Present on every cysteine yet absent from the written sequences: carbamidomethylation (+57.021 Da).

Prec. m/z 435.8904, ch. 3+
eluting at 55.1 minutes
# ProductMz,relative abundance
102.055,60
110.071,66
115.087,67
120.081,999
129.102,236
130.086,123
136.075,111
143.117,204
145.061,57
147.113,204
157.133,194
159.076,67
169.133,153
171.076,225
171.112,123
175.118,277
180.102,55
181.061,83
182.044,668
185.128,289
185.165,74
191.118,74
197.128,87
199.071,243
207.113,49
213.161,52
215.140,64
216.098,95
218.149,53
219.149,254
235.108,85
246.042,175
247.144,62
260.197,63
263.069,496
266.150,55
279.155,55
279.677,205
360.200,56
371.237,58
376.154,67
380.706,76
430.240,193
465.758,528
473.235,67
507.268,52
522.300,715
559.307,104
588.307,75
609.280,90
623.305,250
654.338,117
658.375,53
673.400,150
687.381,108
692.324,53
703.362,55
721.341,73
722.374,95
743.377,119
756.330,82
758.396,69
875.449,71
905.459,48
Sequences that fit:
- DM[Oxidation]LAVSDNLRR, probability 99%
Modifications: oxidation on M2 | Theoretical neutral mass: 1304.6507 Da | Precursor error: -1.0 ppm | Matched intensity: 29% | Backbone bonds with an ion: 6 of 10 | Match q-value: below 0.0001 | Measured neutral mass: 1304.649 Da | Stretches of unproven order: D1-M2, S6-D7, N8-R10
Annotation: 175.118 is y1, 279.677 is y4(2+), 380.706 is y6(2+), 430.240 is y7(2+), 465.758 is y8(2+), 522.300 is y9(2+), 263.069 is b2, 376.154 is b3, 743.377 is y6-17, 199.071 is b2-64

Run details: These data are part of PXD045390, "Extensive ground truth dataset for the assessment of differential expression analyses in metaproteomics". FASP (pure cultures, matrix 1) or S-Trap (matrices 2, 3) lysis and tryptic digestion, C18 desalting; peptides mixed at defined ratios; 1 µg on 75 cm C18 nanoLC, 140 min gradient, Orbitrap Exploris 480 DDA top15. The protein sample was treated with trypsin for digestion. Data were collected with HCD fragmentation on Orbitrap Exploris 480.